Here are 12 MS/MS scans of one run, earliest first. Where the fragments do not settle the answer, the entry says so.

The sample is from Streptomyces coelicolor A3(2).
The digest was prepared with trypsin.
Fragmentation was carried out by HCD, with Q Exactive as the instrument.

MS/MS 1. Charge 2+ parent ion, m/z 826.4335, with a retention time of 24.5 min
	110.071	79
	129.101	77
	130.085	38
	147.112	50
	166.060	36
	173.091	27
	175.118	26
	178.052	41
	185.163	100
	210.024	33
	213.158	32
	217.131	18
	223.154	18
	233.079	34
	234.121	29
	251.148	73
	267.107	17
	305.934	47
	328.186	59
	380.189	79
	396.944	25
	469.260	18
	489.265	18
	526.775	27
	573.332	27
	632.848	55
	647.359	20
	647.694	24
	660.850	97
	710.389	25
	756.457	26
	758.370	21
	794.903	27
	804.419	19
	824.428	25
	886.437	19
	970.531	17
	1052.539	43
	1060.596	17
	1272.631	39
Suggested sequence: IHEIQTIEQANQ(deam)VK
Probability: 25%
Other contenders: IHEIQTIEQAN(deam)QVK (confidence 15%); other (confidence 60%)
These differ only in where the modification sits.
Peak annotations for the first candidate:
110.071: Imm-H
129.101: y1-H2O
130.085: y1-NH3
147.112: y1
223.154: a2
251.148: b2
380.189: b3
489.265: y4

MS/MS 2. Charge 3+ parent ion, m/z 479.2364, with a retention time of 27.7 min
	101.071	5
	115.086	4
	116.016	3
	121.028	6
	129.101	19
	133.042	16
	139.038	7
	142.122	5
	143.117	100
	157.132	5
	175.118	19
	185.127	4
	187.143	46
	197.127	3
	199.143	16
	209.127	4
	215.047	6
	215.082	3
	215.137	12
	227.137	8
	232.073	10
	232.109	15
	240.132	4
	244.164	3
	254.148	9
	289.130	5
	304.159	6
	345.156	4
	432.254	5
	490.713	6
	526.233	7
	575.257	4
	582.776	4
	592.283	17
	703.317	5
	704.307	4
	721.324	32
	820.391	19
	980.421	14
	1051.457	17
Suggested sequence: (cam)-ITLAC(cam)VEC(cam)KER
Probability: 70%
Other contenders: other (confidence 30%)
Peak annotations:
133.042: Imm-C(cam)
143.117: a1
157.132: int LA-CO
175.118: y1
185.127: int LA
187.143: int TL-CO
197.127: int TL-H2O
215.137: int TL
232.073: int AC(cam)
244.164: a2
254.148: b2-H2O
289.130: int C(cam)K
304.159: y2
345.156: int LAC(cam)
432.254: y3
490.713: y7++
526.233: y8++
575.257: y4-NH3
582.776: y9++
592.283: y4
703.317: y5-H2O
721.324: y5
820.391: y6
980.421: y7
1051.457: y8

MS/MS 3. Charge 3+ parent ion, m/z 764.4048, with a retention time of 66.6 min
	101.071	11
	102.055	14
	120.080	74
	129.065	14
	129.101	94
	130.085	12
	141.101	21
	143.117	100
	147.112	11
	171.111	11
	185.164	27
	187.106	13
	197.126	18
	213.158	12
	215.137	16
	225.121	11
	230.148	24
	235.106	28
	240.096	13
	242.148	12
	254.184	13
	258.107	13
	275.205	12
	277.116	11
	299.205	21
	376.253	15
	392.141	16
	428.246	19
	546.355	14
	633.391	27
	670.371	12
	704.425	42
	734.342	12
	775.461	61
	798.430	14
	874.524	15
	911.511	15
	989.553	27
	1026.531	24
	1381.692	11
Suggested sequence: (cam)-LKELEQIDFEDVAASGLTKK
Probability: 85%
Other contenders: other (confidence 15%)
Formula: C101H167N25O35 | Protein match: Small ribosomal subunit protein uS2 (rpsB, O31212) | Organism: Streptomyces coelicolor
Peak annotations:
101.071: Imm-Q
102.055: Imm-E
120.080: Imm-F
129.101: y1-H2O
130.085: y1-NH3
141.101: b2-H2O++
143.117: a1
147.112: y1
171.111: b1
197.126: int LT-H2O
215.137: int LT
230.148: int TK
240.096: int EQ-H2O
242.148: int QI
258.107: int EQ
275.205: y2
277.116: int FE
299.205: b2
376.253: y3
392.141: int DFE
428.246: b3
546.355: y5
633.391: y6
670.371: b5
704.425: y7
775.461: y8
798.430: b6
874.524: y9
911.511: b7
989.553: y10
1026.531: b8

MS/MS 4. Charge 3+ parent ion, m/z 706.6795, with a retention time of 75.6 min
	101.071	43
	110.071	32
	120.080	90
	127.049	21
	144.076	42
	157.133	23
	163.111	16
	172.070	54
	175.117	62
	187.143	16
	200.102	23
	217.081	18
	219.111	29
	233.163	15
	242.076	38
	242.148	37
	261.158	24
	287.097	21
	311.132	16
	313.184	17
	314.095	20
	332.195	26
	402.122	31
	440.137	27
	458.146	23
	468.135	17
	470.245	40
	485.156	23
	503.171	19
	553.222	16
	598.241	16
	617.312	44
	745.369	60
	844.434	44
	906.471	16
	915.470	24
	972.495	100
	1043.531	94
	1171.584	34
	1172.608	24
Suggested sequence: (cam)-GGDDTLFALQAGAVQFGTHR
Probability: 75%
Other contenders: other (confidence 25%)
Peak annotations:
101.071: Imm-Q
110.071: Imm-H
120.080: Imm-F
144.076: a2
172.070: b2
175.117: y1
200.102: int QA
217.081: int DT
219.111: int FA
233.163: int LF-CO
242.148: int LQ
261.158: int LF
287.097: b3
313.184: int ALQ
332.195: int LFA
402.122: b4
470.245: y4
485.156: b5-H2O
503.171: b5
598.241: b6-H2O
617.312: y5
745.369: y6
844.434: y7
915.470: y8
972.495: y9
1043.531: y10
1171.584: y11

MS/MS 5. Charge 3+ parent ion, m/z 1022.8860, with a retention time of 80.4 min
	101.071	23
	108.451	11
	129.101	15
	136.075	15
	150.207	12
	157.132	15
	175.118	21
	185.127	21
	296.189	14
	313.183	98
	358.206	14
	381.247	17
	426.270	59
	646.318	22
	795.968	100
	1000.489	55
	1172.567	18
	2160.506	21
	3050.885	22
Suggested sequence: ALQLLAANGIITLKDGAGTAATPSDITENPK selected as M+2
Probability: 55%
Other contenders: other (confidence 45%)
Peak annotations:
101.071: Imm-Q
129.101: y1-H2O
157.132: a2
185.127: b2
313.183: b3
358.206: y3
426.270: b4
1000.489: y9
1172.567: y11

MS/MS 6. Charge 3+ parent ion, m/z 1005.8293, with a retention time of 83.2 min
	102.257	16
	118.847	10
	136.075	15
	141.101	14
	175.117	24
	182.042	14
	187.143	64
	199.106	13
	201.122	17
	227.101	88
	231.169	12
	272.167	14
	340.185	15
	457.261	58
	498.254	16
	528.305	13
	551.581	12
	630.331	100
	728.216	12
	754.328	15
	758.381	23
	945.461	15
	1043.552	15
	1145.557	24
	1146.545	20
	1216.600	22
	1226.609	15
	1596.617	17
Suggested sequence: DM(ox)GQLDAAIVTLQSPELASNSVQPWTAR selected as M+1
Probability: 60%
Other contenders: other (confidence 40%)
Peak annotations:
175.117: y1
340.185: int PEL
498.254: int PELAS
630.331: y5
754.328: b8-CH4SO
758.381: y6
1145.557: y10
1216.600: y11
1226.609: b12-H2O

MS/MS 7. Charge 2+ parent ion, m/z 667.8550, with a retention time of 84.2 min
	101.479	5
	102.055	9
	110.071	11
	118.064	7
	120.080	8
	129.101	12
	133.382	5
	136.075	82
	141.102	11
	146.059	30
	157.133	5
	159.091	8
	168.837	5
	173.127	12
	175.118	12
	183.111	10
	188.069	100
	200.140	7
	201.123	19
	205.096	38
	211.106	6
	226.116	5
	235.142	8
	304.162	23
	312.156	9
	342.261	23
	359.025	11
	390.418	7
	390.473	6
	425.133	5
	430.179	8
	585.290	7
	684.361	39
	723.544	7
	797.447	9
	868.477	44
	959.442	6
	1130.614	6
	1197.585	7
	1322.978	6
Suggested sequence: (cam)-KGVGGEVLAYVW
Probability: 55%
Other contenders: K(cam)GVGGEVLAYVW (confidence 10%); KGVGGE(cam)VLAYVW (confidence 5%); other (confidence 30%)
These differ only in where the modification sits.
Peak annotations for the first candidate:
102.055: Imm-E
136.075: Imm-Y
159.091: Imm-W
205.096: y1
226.116: b2-NH3
304.162: y2
585.290: b6
684.361: b7
797.447: b8
868.477: b9
1130.614: b11

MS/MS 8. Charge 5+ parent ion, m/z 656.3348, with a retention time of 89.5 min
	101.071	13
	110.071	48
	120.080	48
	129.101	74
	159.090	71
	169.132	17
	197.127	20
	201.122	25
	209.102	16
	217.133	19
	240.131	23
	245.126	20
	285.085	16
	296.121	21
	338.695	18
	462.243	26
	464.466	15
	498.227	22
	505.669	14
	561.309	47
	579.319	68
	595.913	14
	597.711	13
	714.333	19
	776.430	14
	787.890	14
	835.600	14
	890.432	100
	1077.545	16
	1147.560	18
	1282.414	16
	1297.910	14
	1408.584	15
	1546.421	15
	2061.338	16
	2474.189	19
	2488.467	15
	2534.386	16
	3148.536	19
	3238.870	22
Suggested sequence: AHGLTVPVWDLPSEVTAQDIEKPAAEFAER selected as M+1
Probability: 60%
Other contenders: other (confidence 40%)
Peak annotations:
101.071: Imm-Q
110.071: Imm-H
120.080: Imm-F
159.090: Imm-W
169.132: int VP-CO
197.127: int VP
201.122: int TV
209.102: b2
240.131: int PAA
338.695: b7++
462.243: b5-H2O
498.227: int PVWD
561.309: b6-H2O
579.319: b6
787.890: y14++
890.432: y8
1147.560: y10

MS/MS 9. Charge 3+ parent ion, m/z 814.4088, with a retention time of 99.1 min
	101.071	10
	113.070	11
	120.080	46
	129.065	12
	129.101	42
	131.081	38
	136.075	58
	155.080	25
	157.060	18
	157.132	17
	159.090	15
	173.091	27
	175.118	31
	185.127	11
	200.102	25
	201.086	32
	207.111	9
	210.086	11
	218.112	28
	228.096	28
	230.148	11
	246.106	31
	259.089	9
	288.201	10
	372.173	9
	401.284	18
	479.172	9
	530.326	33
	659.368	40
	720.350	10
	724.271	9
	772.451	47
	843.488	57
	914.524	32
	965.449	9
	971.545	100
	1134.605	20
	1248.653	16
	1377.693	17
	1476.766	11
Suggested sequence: (cam)-TSFDDTKLVENYGAALEEILR
Probability: 75%
Other contenders: other (confidence 25%)
Peak annotations:
101.071: int GA-CO
120.080: Imm-F
129.065: int GA
131.081: a1
136.075: Imm-Y
157.132: int AL-CO
175.118: y1
185.127: int AL
200.102: int GAA
218.112: a2
228.096: b2-H2O
230.148: int TK
246.106: b2
259.089: int EE
288.201: y2
372.173: int LEE
401.284: y3
479.172: int FDDT
530.326: y4
659.368: y5
724.271: b6
772.451: y6
843.488: y7
914.524: y8
965.449: b8
971.545: y9
1134.605: y10
1248.653: y11
1377.693: y12
1476.766: y13

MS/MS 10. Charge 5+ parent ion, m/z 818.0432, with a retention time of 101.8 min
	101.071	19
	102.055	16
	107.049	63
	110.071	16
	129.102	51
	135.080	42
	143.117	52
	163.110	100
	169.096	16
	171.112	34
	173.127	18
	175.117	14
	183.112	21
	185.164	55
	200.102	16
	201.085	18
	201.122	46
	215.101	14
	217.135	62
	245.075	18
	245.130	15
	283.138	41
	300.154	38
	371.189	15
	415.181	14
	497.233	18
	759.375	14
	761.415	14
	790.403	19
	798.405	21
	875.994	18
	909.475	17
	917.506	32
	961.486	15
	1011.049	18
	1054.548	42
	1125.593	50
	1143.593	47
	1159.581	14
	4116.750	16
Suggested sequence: MLAEDVVIDGKVIAPANVDLGDVLIDALVAHGVEEVKTR selected as M+2
Probability: 55%
Other contenders: other (confidence 45%)
Peak annotations:
102.055: Imm-E
110.071: Imm-H
175.117: y1
217.135: a2
245.130: b2
283.138: int PAN
300.154: int IDA
415.181: int AEDV
497.233: int PANVD
761.415: y6
909.475: b18-H2O++
917.506: y8
1011.049: y19++
1054.548: y9
1125.593: y10
1159.581: b23-NH3++

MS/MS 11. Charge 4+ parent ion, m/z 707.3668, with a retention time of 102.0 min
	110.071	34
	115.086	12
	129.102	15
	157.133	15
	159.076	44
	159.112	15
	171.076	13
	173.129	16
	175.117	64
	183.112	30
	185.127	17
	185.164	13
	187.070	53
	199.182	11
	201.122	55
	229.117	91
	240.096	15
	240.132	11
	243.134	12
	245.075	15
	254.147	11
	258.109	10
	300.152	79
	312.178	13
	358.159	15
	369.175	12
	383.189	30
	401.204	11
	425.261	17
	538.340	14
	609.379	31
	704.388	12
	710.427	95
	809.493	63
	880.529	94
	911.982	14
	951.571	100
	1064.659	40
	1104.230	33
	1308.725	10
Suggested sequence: LDALTDSTSVDAGSLADELAAVTALLHR selected as M+1
Probability: 98%
Other contenders: none found
Formula: C120H201N33O45 | Protein match: ATP synthase subunit delta (atpH, Q9K4D6) | Organism: Streptomyces coelicolor
Peak annotations:
110.071: Imm-H
157.133: int AL-CO
159.076: int DA-CO
175.117: y1
185.127: int AL
187.070: int DA
201.122: a2
229.117: b2
243.134: int EL
245.075: int DE
300.152: b3
312.178: y2
358.159: int DEL
401.204: int DALT
425.261: y3
538.340: y4
609.379: y5
710.427: y6
809.493: y7
880.529: y8
911.982: y18++
951.571: y9
1064.659: y10
1308.725: y12

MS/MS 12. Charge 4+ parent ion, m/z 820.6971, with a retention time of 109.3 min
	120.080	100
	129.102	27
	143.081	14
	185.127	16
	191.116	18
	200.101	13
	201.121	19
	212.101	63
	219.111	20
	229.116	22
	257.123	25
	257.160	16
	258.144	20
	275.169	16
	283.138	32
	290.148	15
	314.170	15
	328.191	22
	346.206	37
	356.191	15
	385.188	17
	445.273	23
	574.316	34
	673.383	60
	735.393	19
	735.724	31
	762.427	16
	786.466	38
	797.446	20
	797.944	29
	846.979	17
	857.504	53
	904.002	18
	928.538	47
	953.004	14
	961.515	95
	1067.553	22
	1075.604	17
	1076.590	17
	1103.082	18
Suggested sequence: AANVEVDRKILAELAVNDPNAFAALVEVAQK selected as M+1
Probability: 60%
Other contenders: AANVEVDRKILAELAVNDPN(deam)AFAALVEVAQK (confidence 35%)
The 1 Da shift has two readings: isotope or deamidation.
Protein match: Large ribosomal subunit protein bL20 (rplT, O88058) | Organism: Streptomyces coelicolor
Peak annotations for the first candidate:
120.080: Imm-F
129.102: y1-H2O
143.081: b2
185.127: int LA
191.116: int AF-CO
200.101: int AQ
201.121: int VE-CO
212.101: int PN
219.111: int AF
229.116: int VE
257.123: b3
257.160: y2-H2O
258.144: y2-NH3
275.169: y2
283.138: int PNA
290.148: int AFA
314.170: int LAE
328.191: y6-H2O++
346.206: y3
356.191: b4
445.273: y4
574.316: y5
673.383: y6
735.393: b21+++
735.724: b21+++ isotope
786.466: y7
797.446: b15++
797.944: b15++ isotope
846.979: b16++
857.504: y8
904.002: b17++
928.538: y9
953.004: b18-NH3++
961.515: b18++
1075.604: y10